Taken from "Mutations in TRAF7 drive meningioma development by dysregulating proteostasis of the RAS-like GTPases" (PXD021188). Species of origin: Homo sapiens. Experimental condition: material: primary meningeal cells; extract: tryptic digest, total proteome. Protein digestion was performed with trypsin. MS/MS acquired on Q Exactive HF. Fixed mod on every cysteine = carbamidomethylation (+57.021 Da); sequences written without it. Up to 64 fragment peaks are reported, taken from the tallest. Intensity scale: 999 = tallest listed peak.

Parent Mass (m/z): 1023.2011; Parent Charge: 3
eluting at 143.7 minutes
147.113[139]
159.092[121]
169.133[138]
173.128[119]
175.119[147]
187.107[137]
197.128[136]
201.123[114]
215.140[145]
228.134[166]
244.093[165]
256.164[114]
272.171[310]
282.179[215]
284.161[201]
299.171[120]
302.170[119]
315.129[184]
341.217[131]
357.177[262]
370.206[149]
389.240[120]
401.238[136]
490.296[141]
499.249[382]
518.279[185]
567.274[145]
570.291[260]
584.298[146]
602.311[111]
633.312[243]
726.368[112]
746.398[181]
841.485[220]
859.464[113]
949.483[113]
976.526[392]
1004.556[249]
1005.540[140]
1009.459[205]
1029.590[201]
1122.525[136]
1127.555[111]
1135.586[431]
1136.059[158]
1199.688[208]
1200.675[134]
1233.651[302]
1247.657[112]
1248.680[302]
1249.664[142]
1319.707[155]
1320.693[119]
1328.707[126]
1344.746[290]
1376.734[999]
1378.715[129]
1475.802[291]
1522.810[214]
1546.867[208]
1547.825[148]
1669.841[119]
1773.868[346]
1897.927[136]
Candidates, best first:
1. VSLTSNPVSWVNNFGHEGLGLLLDELEK - 0.99
PTMs: none | Monoisotopic mass: 3066.5662 Da | Precursor error: +5.0 ppm | Bond coverage: 15 of 27 | Taxon: Homo sapiens | Precursor neutral mass: 3066.581 Da
Peak labels:
147.113[139] y1+
159.092[121] immonium W
169.133[138] ?
173.128[119] ?
175.119[147] ?
187.107[137] b2+
197.128[136] ?
201.123[114] ?
215.140[145] ?
228.134[166] int(GLG)
244.093[165] ?
256.164[114] ?
272.171[310] ?
282.179[215] b3-H2O+
284.161[201] int(PVS)
299.171[120] ?
302.170[119] int(SLT)
315.129[184] ?
341.217[131] int(GLGL)
357.177[262] int(EGLG)
370.206[149] ?
389.240[120] y3+
401.238[136] b4+
490.296[141] ?
499.249[382] ?
518.279[185] y4+
567.274[145] ?
570.291[260] ?
584.298[146] b6-H2O+
602.311[111] b6+
633.312[243] y5+
726.368[112] ?
746.398[181] y6+
841.485[220] ?
859.464[113] y7+
949.483[113] y17++
976.526[392] ?
1004.556[249] ?
1005.540[140] ?
1009.459[205] ?
1029.590[201] y9+
1122.525[136] ?
1127.555[111] ?
1135.586[431] y20++
1136.059[158] ?
1199.688[208] y11+
1200.675[134] ?
1233.651[302] y22++
1247.657[112] ?
1248.680[302] ?
1249.664[142] ?
1319.707[155] ?
1320.693[119] ?
1328.707[126] y12+
1344.746[290] ?
1376.734[999] ?
1378.715[129] ?
1475.802[291] ?
1522.810[214] y14+
1546.867[208] ?
1547.825[148] ?
1669.841[119] ?
1773.868[346] ?
1897.927[136] ?